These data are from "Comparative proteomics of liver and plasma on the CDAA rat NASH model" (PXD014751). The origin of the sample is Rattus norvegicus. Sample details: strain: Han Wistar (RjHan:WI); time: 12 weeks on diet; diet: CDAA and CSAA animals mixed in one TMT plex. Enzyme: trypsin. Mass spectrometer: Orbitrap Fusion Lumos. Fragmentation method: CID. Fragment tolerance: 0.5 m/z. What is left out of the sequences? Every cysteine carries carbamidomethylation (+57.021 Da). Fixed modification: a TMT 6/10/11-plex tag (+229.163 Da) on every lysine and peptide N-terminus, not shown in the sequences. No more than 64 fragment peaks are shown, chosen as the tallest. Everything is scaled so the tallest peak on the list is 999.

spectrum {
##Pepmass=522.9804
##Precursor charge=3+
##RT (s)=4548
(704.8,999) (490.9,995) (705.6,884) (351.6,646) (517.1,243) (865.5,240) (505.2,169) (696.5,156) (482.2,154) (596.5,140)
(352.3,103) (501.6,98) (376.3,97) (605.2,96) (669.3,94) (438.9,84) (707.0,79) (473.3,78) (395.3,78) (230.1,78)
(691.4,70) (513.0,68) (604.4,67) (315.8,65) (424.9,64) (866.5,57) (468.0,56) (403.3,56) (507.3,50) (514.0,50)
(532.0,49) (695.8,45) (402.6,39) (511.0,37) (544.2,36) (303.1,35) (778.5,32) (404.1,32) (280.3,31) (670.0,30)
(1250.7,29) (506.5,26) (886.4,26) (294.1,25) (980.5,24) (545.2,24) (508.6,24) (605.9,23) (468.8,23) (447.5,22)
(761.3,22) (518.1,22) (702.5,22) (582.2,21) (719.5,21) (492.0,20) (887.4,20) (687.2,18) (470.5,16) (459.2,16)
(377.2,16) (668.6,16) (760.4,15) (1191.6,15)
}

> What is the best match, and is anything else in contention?
KDSSSVEK (prob. 99%)

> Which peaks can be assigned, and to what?
y7^2+ 490.9, b2^2+ 351.6, prec-H2O^3+ 517.1, y6 865.5, y2 505.2, b7^2+ 596.5, y1 376.3, b4^2+ 438.9, b5-H2O^2+ 473.3, b3^2+ 395.3, y4 691.4, y3 604.4, y6 M+1 866.5, b6^2+ 532.0, y5 778.5, y7 980.5, b2 702.5, y1 M+1 377.2, b7 1191.6

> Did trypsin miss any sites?
1 found, after K1.